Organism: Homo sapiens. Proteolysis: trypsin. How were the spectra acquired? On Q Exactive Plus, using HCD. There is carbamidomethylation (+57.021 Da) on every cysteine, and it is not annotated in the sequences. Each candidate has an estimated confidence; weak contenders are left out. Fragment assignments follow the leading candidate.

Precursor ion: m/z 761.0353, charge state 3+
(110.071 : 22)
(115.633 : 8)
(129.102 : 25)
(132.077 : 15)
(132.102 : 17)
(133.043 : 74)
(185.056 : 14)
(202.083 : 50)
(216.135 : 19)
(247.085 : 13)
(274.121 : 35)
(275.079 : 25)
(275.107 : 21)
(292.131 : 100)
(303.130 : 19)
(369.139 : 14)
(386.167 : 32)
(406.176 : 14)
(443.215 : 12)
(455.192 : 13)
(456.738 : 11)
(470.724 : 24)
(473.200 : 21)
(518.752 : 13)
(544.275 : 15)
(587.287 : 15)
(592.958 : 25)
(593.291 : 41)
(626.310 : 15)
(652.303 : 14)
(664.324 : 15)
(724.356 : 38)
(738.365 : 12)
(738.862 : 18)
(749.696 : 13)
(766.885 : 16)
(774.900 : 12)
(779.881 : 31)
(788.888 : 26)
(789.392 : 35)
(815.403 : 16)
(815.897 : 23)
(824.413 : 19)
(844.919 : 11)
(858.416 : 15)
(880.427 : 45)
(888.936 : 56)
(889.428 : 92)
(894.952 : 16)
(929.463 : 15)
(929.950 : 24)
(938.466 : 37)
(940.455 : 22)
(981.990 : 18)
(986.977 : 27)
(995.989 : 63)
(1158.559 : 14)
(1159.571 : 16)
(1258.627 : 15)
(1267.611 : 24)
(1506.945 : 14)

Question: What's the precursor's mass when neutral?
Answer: 2280.084 Da, found by subtracting 1.00728 from the m/z and multiplying the difference by 3.

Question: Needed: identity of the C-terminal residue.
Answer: Leucine or isoleucine (L/I)

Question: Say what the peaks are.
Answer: y1 +L (132.102), y2 +C (292.131), y3 +N (406.176), b2 +SN (202.083), b3 +T (303.130), b9 (940.455), b9++ (470.724), b12 +LVD (1267.611), b14++ +AH (738.365), b15++ +T (788.888), b16++ +A (824.413), b17++ +E (888.936), b18++ +V (938.466), y2-H2O (274.121), b2-NH3 (185.056), b4-H2O (386.167), b5-H2O (473.200), b10-NH3++ (518.752), b15-H2O++ (779.881), b16-H2O++ (815.403), b16-NH3++ (815.897), b17-NH3++ (880.427), b18-H2O++ (929.463), b18-NH3++ (929.950), b19-NH3++ (986.977), int(SK) (216.135), int(NC-CO) (247.085), int(NC) (275.079), Imm-H (110.071), Imm-C(cam) (133.043), b14++ isotope (738.862), b15++ isotope (789.392)

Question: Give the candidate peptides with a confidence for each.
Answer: SNTTSKPSHLVDAHTAEVNCL
Certainty: 99%
Runners-up: none